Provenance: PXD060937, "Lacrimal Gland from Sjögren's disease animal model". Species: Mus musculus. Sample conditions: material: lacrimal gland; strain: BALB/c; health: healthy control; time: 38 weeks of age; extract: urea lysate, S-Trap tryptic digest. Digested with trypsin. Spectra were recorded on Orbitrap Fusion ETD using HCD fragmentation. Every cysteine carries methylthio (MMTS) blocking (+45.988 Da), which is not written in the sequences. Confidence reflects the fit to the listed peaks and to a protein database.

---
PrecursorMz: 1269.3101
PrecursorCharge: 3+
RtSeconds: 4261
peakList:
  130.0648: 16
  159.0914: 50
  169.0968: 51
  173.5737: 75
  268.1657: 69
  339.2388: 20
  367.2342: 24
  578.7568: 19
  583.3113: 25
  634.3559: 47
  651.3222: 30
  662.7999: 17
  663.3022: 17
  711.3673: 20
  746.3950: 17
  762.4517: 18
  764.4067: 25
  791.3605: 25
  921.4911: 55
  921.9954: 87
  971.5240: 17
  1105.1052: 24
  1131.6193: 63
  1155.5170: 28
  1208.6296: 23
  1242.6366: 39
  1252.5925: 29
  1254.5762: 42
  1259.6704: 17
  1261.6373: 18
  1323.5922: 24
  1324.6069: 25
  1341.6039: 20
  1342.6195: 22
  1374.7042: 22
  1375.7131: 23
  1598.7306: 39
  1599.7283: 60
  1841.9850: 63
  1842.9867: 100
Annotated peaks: {"1842.9867": "y_17+i", "921.9954": "y_17(2+)+i", "268.1657": "internal PAV", "1131.6193": "y_10", "1841.9850": "y_17", "1599.7283": "b_15+i", "921.4911": "y_17(2+)", "169.0968": "internal AP", "159.0914": "imm. W", "634.3559": "y_5", "1254.5762": "b_12", "1242.6366": "y_11-17", "1598.7306": "b_15", "651.3222": "b_6", "1155.5170": "b_11", "1324.6069": "b_13-18+i", "791.3605": "b_15-17(2+)", "583.3113": "internal PGSLID", "764.4067": "b_7", "367.2342": "internal PAVV", "1323.5922": "b_13-18", "1375.7131": "y_12+i", "1374.7042": "y_12", "1341.6039": "b_13", "762.4517": "y_6", "1259.6704": "y_11", "746.3950": "b_7-18", "663.3022": "b_13-17(2+)+i", "662.7999": "b_13-17(2+)"}
Candidate: INNAHTIGCNAVSWAPAVVPGSLIDQPSGQKPNYIK (prob. 0.90)
Theoretical neutral mass: 3804.9080 Da
Matched intensity: 80%
Bonds covered: 12 of 35
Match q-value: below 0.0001
Protein match: Protein SEC13 homolog (Sec13, Q9D1M0)
Protein positions: 145-180
Protein's organism: Mus musculus
Observed mass: 3804.908 Da
Residues whose order the peaks leave open: I1-T6, G8-A11, W14-A15, P16-V19, P20-I24, P27-Q30, P32-K36